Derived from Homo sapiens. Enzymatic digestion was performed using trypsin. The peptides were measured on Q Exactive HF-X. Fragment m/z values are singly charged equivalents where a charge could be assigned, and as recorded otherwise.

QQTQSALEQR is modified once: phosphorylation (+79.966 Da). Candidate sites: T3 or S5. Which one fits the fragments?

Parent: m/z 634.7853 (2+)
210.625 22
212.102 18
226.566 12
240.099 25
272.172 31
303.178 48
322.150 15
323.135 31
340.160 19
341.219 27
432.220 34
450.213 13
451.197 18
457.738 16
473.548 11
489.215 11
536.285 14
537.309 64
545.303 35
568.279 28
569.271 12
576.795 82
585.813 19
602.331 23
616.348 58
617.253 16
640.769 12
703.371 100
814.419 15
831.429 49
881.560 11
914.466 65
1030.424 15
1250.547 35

T3, not S5, is consistent with y6 at 703.371 and y7 at 831.429. Modified at T3: QQT[Phospho]QSALEQR.

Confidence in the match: secure
Assigned peaks: 703.371 -> y6, 914.466 -> y8-H3PO4, 616.348 -> y5, 831.429 -> y7, 303.178 -> y2, 545.303 -> y4, 432.220 -> y3, 240.099 -> b2-NH3, 340.160 -> b3-H3PO4, 457.738 -> y8-H3PO4^2+